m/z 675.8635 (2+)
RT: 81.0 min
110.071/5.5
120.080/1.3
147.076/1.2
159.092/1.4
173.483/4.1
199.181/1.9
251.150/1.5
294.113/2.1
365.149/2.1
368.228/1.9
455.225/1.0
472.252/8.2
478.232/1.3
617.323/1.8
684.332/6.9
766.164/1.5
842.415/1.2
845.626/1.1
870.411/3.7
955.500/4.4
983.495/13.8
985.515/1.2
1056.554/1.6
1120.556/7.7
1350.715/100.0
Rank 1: RLSDPDWIHLV
Probability: 99%
PTMs: none | Intensity explained: 88% | Bond coverage: 6 of 10 | Species: Homo sapiens
Labelled peaks: 110.071 Imm-H, 159.092 Imm-W, 368.228 y3, 455.225 b4-NH3, 472.252 b4, 617.323 b10(2+), 684.332 b6, 842.415 a7, 870.411 b7, 955.500 a8, 983.495 b8, 1120.556 b9, 1350.715 precursor

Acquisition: In terms of species, the sample is from Homo sapiens. Conditions of this sample: run type: fraction series; strain: SK-N-MC expressing HLA-A*02:01; material: cells; health: Ewing sarcoma; treatment: untreated; extract: HLA class I peptides (bb7.2 immunoprecipitation); fraction: 4. Protease digestion: not performed. Measurements were performed with Orbitrap Fusion as the instrument.